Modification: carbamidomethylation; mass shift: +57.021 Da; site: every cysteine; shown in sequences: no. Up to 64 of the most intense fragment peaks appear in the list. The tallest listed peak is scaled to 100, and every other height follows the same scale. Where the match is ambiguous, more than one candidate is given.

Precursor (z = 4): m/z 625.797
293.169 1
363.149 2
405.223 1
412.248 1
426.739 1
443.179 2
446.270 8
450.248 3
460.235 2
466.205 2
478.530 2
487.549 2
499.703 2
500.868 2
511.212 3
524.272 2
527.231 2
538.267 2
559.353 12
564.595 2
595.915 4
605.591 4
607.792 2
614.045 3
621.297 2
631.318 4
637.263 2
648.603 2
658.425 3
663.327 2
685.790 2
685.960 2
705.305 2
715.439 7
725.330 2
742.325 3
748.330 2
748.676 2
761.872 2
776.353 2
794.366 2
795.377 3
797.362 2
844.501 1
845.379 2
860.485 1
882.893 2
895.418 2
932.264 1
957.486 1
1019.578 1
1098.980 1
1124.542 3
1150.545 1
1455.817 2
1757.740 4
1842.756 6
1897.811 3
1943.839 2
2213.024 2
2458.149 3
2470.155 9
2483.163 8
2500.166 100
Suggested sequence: TRPEFYLNSHMDQQGVISAIR plus a calcium ion in place of two protons (+37.947 Da), site not determined
Confidence: uncertain
Observed mass: 2499.159 Da
What each peak is: 446.270: y4, 559.353: y5, 595.915: b14 3+, 621.297: parent-H2O 4+, 631.318: b5, 658.425: y6, 715.439: y7, 797.362: y14 2+, 845.379: y15-NH3 2+, 1124.542: y10, 1842.756: b15, 2500.166: parent

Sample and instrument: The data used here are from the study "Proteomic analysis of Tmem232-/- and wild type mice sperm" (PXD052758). Derived from Mus musculus. Recorded for this sample: material: sperm from caudal epididymis; time: 8 weeks old; multiplexed genotypes: Tmem232 knockout and wild type. The proteins had been digested by trypsin. The spectra were recorded on timsTOF Pro. The peak lists were processed by MaxQuant, which moves fragments of known charge to their 1+ m/z.